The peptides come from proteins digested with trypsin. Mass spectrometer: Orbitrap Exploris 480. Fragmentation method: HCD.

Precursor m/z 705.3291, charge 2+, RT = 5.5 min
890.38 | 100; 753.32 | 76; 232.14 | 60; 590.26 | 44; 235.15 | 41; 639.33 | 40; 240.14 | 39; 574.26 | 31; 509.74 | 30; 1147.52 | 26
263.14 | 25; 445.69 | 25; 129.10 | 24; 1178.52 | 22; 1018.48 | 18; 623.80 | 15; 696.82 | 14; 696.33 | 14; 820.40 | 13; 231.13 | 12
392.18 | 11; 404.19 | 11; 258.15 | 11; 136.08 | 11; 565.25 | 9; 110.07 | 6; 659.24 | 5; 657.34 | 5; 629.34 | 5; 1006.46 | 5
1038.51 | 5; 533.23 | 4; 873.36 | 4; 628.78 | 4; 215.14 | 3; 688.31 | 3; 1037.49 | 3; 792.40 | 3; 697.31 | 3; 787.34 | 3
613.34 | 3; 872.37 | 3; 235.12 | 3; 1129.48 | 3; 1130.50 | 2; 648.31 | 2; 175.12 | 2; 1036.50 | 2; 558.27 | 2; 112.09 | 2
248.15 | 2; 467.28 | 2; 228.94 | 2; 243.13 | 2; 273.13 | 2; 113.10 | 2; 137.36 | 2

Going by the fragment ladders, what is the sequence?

Neutral mass 1408.644 Da (precursor m/z 705.3291, 2+).

We read the y series from the C-terminus, starting from water plus a proton (19.018):
y1 175.12: +156.10 = R
y2 232.14: +57.02 = G
y4 404.19: +172.05 = a gap that could be D + G
y5 533.23: +129.04 = E
y6 590.26: +57.03 = G
y7 753.32: +163.06 = Y
y8 890.38: +137.06 = H
y9 1018.48: +128.10 = K
y10 1147.52: +129.04 = E
From the end of the y ladder to the whole peptide (MH+): 262.13 = a gap that could be V + Y

Reading from the N-terminal end, the b series starts at a proton (1.007):
b2 263.14: +262.13 = a gap that could be V + Y
b3 392.18: +129.04 = E
b5 657.34: +265.16 = a gap that could be H + K
b6 820.40: +163.06 = Y
b? 1006.46: +186.06 = a gap that could be W, or A + D, or E + G
b? 1178.52: +172.06 = a gap that could be D + G
Between the last b ion and the whole peptide (MH+ - H2O): 213.12 = a gap that could be G + R, or N + V

Result: <gap 262.13>EKHYGE<gap 172.06>GR, incomplete where a mass is shown.

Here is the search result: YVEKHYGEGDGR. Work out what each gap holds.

Gap 262.13 -> YV (262.132)
Gap 172.06 -> GD (172.048)
The whole peptide comes to 1408.637 Da, against 1408.644 measured.

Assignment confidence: 99%
Assignments: 175.12 [y1]; 232.14 [y2]; 404.19 [y4]; 533.23 [y5]; 590.26 [y6]; 753.32 [y7]; 890.38 [y8]; 445.69 [y8 2+]; 1018.48 [y9]; 509.74 [y9 2+]; 1147.52 [y10]; 574.26 [y10 2+]; 623.80 [y11 2+]; 263.14 [b2]; 392.18 [b3]; 657.34 [b5]; 820.40 [b6]; 1006.46 [b8]; 1178.52 [b10]; 872.37 [y8-H2O]; 1130.50 [y10-NH3]; 639.33 [b5-H2O]; 235.15 [a2]; 792.40 [a6]; 696.33 [p-H2O 2+]; 696.82 [p-NH3 2+]; 240.14 [internal EK-H2O]; 258.15 [internal EK]; 558.27 [internal EKHY]; 110.07 [imm H]; 112.09 [imm R-NH3]; 136.08 [imm Y]